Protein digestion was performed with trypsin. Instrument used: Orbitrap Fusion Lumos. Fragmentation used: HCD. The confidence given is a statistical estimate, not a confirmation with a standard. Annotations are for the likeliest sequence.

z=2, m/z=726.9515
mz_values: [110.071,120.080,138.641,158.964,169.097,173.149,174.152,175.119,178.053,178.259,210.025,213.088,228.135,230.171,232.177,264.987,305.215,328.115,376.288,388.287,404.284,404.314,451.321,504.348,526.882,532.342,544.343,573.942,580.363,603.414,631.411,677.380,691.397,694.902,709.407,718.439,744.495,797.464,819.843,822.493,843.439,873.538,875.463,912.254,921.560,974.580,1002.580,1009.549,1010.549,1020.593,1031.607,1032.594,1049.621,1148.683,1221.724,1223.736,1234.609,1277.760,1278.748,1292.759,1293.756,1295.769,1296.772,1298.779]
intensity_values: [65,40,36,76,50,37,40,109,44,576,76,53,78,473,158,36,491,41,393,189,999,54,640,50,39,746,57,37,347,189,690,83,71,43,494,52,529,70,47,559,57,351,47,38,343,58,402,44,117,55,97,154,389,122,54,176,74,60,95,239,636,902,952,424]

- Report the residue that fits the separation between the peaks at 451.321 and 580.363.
  The gap is 129.042, which matches glutamate (E), residue mass 129.043.

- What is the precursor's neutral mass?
  1451.888 Da, which is the difference m/z − 1.00728 multiplied by 2.

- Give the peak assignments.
  y1 +K(+304.21) = 451.321, y2 +E = 580.363, y3 +E = 709.407, y4 +L = 822.493, y5 +V = 921.560, y6 +Q = 1049.621, b1 +(+304.21)-V = 404.284, b2 +Q = 532.342, b3 +V = 631.411, b4 +L = 744.495, b5 +E = 873.538, b6 +E = 1002.580, y3-18 = 691.397, y6-18 = 1031.607, y6-17 = 1032.594, a1 = 376.288, a2 = 504.348, a3 = 603.414, a6 = 974.580, prec-17^2 = 718.439, int QV = 228.135, intact tag = 305.215

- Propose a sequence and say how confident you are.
  (+304.21)-VQVLEEK(+304.21)
Certainty: near certain

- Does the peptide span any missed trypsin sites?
  None present.